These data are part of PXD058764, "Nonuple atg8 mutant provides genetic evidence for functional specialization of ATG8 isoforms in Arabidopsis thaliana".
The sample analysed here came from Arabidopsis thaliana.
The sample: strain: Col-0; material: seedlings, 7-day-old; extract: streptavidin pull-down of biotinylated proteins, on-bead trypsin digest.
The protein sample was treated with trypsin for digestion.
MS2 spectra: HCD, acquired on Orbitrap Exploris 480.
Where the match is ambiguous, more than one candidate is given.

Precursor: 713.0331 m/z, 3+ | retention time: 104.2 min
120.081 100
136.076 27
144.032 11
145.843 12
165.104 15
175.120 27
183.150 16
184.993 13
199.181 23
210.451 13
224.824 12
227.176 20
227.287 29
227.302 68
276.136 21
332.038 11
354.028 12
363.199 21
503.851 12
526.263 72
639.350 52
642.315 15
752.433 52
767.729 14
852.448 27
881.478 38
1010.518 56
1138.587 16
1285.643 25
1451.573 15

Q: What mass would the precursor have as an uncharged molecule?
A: Subtract 1.00728 from the m/z and multiply the result by 3: 2136.077 Da.

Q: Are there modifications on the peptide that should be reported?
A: None to report.

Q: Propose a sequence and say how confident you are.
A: LLNEGDPIFQEEILYSTR
Reliability: near certain
Could also be: none found

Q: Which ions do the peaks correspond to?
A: {"F immonium": 120.08, "Y immonium": 136.08, "y1": 175.12, "a2": 199.18, "b2": 227.18, "FQ internal": 276.14, "y3": 363.20, "y4": 526.26, "y5": 639.35, "b6": 642.32, "y6": 752.43, "b8": 852.45, "y7": 881.48, "y8": 1010.52, "y9": 1138.59, "y10": 1285.64}

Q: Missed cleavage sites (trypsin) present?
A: Missed sites: 0.

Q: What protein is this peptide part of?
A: Putative clathrin assembly protein At2g25430 (At2g25430, Q8LF20), residues 95 to 112 (shared; other genes: 3).

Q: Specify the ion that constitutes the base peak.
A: Assignment for m/z 120.081: F immonium, i.e. the immonium ion of phenylalanine.